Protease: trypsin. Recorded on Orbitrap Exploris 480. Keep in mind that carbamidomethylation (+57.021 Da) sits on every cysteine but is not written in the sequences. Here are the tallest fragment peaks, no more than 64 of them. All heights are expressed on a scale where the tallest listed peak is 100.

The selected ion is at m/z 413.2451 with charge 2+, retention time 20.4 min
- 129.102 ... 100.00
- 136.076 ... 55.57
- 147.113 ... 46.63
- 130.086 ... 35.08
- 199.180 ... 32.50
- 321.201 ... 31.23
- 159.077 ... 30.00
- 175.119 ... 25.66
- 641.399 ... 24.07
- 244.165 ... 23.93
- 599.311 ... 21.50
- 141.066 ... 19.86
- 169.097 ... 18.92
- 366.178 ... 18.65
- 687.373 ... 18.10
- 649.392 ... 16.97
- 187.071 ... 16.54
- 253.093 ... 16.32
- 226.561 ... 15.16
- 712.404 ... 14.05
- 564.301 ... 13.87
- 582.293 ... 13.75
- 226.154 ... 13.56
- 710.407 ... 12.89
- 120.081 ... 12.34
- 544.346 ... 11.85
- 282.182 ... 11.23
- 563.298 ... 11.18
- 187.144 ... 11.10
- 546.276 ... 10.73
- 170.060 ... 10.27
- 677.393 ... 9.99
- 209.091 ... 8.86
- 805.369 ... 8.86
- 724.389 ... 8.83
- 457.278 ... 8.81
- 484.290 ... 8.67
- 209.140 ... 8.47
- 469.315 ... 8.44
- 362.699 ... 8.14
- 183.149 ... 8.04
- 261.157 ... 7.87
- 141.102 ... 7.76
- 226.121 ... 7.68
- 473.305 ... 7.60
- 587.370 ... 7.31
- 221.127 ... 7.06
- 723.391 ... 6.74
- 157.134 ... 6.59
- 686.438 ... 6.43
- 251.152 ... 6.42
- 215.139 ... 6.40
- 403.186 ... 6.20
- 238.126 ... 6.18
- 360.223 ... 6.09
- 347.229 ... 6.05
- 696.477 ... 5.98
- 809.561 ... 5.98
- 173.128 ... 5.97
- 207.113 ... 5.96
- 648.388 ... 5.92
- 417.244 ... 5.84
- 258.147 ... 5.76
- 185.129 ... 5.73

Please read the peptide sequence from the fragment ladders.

Given a precursor m/z of 413.2451 and a charge of 2+, the neutral mass equals 824.476 Da.

Starting from water plus a proton (19.018), the y series reads from the C-terminus:
y1 147.113: +128.095 = K
y3 347.229: +200.116 = a gap, perhaps L/I + S, or T + V
y4 484.290: +137.061 = H
y5 599.311: +115.021 = D
y6 712.404: +113.093 = L/I
Step from the final y ion to the whole peptide (MH+): 113.08 = L/I

Sequence with mass gaps: LLDH[gap 200.116]K. Any L could be I.

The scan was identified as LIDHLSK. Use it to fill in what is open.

LS weighs 200.116, for the gap of 200.116.
Total: 824.476 Da calculated, 824.476 Da from the precursor.

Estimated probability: 99%
Explained peaks:
y1	147.11
y3	347.23
y4	484.29
y5	599.31
y6	712.40
y1-H2O	129.10
y1-NH3	130.09
y5-NH3	582.29
a2	199.18
Likely also present: GEPAIVNK/2 at m/z 414.23, with b2 187.07, y2 261.16, y3 360.22, y4 473.31, y5 544.35, y6 641.40